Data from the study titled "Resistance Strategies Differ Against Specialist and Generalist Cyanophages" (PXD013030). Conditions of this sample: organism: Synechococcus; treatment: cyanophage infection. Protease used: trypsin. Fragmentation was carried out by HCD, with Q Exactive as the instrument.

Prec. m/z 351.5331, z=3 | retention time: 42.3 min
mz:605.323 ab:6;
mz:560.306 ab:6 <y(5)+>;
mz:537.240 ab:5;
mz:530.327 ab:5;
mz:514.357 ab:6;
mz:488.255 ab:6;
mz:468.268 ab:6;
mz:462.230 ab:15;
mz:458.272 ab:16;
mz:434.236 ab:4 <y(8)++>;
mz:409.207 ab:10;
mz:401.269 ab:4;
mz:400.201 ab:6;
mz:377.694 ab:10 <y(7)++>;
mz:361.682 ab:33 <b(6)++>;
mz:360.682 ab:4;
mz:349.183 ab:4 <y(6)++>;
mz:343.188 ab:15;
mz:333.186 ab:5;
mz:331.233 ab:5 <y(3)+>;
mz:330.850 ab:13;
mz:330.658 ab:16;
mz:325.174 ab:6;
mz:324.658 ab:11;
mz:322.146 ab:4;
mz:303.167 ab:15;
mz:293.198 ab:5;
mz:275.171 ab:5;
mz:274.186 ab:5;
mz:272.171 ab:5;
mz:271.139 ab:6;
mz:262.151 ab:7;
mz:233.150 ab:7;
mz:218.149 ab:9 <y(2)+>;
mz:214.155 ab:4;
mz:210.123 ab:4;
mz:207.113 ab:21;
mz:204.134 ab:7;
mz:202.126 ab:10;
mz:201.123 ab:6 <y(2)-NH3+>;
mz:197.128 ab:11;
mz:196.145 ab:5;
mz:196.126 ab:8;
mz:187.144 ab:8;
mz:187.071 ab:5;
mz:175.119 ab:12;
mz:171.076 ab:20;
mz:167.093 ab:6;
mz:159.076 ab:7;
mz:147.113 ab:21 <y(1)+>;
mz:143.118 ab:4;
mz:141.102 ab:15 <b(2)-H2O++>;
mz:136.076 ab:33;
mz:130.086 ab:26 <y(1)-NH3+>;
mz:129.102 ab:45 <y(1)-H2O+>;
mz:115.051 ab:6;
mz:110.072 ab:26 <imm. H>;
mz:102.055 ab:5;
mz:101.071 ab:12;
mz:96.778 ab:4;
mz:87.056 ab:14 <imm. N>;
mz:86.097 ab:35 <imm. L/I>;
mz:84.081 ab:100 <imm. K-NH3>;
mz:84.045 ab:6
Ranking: {"[Carbamidomethyl]-KLGHNDLAK": "low, 60%", "K[Carbamidomethyl]LGHNDLAK": "very low, 15%", "KLGH[Carbamidomethyl]NDLAK": "very low, 15%"}